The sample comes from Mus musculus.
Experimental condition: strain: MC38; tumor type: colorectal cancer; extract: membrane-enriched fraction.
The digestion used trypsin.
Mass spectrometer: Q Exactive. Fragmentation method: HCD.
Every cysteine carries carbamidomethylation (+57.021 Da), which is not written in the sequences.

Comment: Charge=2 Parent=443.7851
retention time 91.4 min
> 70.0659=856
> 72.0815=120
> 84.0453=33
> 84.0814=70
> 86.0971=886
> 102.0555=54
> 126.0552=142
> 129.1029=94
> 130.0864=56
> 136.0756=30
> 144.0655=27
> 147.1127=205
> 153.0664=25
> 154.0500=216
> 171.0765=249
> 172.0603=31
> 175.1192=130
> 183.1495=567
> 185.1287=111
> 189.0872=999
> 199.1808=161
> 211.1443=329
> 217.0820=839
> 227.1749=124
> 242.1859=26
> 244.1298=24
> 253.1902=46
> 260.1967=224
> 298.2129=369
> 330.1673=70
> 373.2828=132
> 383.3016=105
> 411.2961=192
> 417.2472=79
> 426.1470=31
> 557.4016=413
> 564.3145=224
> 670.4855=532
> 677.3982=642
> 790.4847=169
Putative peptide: SEILALLK
Reliability: very high
Formula: C41H75N9O12; Neutral mass: 885.556 Da; Order not fixed by the main ion series: S1-E2, L4-A5
Fragment matches: 84.0453 immonium E-H2O, 84.0814 immonium K-NH3, 86.0971 immonium L/I, 102.0555 immonium E, 129.1029 y1-H2O, 130.0864 y1-NH3, 147.1127 y1, 185.1287 LA internal, 189.0872 a2, 199.1808 IL-CO internal, 217.0820 b2, 227.1749 IL internal, 242.1859 y2-H2O, 260.1967 y2, 298.2129 ILA internal, 330.1673 b3, 373.2828 y3, 411.2961 ILAL internal, 557.4016 y5, 670.4855 y6
Looks chimeric with: PLLFLER (2+), giving 175.1192 y1, 211.1443 b2, 417.2472 y3, 564.3145 y4, 677.3982 y5, 790.4847 y6